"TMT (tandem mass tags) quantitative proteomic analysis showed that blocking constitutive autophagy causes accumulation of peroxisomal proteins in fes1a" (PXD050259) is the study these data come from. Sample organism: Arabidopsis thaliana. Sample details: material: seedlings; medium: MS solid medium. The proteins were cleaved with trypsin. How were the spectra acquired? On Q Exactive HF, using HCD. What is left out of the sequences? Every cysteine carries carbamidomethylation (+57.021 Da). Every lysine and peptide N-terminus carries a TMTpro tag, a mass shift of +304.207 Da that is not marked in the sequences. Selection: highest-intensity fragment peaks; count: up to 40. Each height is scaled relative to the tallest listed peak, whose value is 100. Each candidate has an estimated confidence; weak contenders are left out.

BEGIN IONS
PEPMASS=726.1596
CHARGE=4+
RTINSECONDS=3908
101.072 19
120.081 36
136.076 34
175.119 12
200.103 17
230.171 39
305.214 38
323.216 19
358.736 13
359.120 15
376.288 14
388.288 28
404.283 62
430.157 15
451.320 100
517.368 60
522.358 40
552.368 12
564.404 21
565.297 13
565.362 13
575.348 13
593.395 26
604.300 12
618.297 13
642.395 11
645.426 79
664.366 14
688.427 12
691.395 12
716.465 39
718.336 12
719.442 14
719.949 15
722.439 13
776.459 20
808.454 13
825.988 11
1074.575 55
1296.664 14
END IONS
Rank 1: VLQAQDDIVNAM(+15.99)KEEAAK - near certain, 99%
Matched intensity: 64% | Order not shown by the fragments: Q5-D7, I8-V9, N10-M12, K13-E14
Fragment ions: 101.072: Q immonium | 200.103: int. QA | 305.214: whole tag | 359.120: int. QDD | 376.288: a1 | 404.283: b1 | 430.157: int. AQDD | 451.320: y1 | 517.368: b2 | 522.358: y2 | 593.395: y3 | 642.395: y6(2+) | 645.426: b3 | 691.395: int. KEE | 716.465: b4 | 722.439: y4 | 776.459: y9-CH4SO(2+) | 808.454: y9(2+) | 1074.575: b7